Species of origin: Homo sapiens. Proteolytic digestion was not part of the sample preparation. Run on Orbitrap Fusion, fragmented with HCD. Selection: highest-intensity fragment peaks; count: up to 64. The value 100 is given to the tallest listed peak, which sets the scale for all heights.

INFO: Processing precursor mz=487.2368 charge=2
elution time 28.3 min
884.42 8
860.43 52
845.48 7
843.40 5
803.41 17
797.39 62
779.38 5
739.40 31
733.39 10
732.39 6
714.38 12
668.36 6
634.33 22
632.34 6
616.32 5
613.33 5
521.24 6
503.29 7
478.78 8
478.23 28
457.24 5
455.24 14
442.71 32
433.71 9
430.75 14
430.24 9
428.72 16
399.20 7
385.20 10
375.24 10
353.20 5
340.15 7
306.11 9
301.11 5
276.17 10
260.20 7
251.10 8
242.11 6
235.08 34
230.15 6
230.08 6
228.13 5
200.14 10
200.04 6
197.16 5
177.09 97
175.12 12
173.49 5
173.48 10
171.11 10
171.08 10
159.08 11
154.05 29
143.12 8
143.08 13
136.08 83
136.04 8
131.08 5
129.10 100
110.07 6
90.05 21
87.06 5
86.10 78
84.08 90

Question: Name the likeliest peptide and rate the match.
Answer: SM(+15.99)AKSLYSA
Assignment confidence: confident, 99%
Lower-ranked matches: nothing close

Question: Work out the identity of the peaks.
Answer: 90.05 = y1 | 177.09 = y2 | 340.15 = y3 | 668.36 = y6 | 739.40 = y7 | 235.08 = b2 | 306.11 = b3 | 521.24 = b5 | 634.33 = b6 | 797.39 = b7 | 399.20 = b7++ | 884.42 = b8 | 442.71 = b8++ | 159.08 = y2-H2O | 171.08 = b2-CH4SO | 242.11 = b3-CH4SO | 457.24 = b5-CH4SO | 616.32 = b6-H2O | 733.39 = b7-CH4SO | 779.38 = b7-H2O | 433.71 = b8-H2O++ | 455.24 = precursor-CH4SO++ | 478.23 = precursor-H2O++ | 200.14 = internal AK | 251.10 = internal YS | 84.08 = immonium K-NH3 | 86.10 = immonium L/I | 136.08 = immonium Y
Further peaks fit a co-eluting peptide: KLNDAATKL, 2+, precursor 487.29. Ions: 260.20 = y2 | 613.33 = b6 | 714.38 = b7 | 732.39 = y7 | 845.48 = y8